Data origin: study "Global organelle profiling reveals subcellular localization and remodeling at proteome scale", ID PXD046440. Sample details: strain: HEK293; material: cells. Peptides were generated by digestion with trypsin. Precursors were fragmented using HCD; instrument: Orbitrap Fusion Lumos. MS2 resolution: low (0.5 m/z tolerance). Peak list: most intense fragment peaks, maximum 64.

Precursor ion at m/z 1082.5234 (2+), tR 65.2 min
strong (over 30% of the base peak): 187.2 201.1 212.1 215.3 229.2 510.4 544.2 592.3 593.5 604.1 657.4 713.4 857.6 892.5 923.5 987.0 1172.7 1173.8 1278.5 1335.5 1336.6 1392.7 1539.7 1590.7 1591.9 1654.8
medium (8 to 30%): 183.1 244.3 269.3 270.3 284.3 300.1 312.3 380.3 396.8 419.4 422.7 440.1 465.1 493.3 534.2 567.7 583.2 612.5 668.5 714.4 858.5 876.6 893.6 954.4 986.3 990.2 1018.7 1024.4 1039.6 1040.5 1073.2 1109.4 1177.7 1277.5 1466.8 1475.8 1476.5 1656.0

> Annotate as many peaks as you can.
544.2 -> y4; 657.4 -> y5 +L; 857.6 -> y7 +SL; 1172.7 -> y9 +WE; 1335.5 -> y10 +Y; 668.5 -> y10(2+); 1392.7 -> y11 +G; 1539.7 -> y12 +M[Oxidation]; 1654.8 -> y13 +D; 990.2 -> y16(2+) +PNL; 1018.7 -> y17(2+) +G; 510.4 -> b6; 270.3 -> y2-H2O; 380.3 -> b5-NH3; 493.3 -> b6-NH3; 858.5 -> y7 13C; 1173.8 -> y9 13C; 1336.6 -> y10 13C; 1656.0 -> y13 13C

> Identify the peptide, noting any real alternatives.
1. AGGPNLDM[Oxidation]GYWESLLQQLR: 99%

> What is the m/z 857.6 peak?
For m/z 857.6, the assignment is y7: the last 7 residues (SLLQQLR), charge 1+.

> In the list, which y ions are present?
y4, y5, y7, y9, y10, y11, y12, y13, y16 and y17.

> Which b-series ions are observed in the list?
b6.

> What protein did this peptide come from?
Splicing factor Cactin (CACTIN, Q8WUQ7, Homo sapiens), residues 427 to 445.